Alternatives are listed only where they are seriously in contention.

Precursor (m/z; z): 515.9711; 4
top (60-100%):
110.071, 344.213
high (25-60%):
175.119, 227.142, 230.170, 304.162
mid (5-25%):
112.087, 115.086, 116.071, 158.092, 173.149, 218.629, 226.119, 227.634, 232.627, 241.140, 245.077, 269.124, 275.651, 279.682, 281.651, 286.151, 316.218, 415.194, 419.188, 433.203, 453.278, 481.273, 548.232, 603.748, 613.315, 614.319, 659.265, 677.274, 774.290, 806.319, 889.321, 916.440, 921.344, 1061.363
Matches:
* [+229.1629]-NHSGN[+0.9840]DERDEEDEER | 80%
What each peak is:
110.07 → immonium H
112.09 → immonium R-NH3
158.09 → y1-NH3
175.12 → y1
230.17 → tag ion
232.63 → b2-NH3 2+
241.14 → b2 2+
245.08 → internal DE
275.65 → b3-H2O 2+
286.15 → y2-H2O
304.16 → y2
316.22 → a1
344.21 → b1
415.19 → y3-H2O
419.19 → b9 3+
433.20 → y3
453.28 → a2
481.27 → b2
548.23 → y4
603.75 → y9 2+
659.27 → y5-H2O
677.27 → y5
806.32 → y6
921.34 → y7

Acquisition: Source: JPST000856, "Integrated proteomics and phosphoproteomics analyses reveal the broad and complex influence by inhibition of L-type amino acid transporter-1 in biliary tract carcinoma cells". organism=Homo sapiens. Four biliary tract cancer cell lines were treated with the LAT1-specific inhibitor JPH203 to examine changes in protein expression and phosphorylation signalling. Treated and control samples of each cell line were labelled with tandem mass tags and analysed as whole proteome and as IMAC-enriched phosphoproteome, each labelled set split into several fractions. Cleaved with trypsin. These spectra were measured on Q Exactive.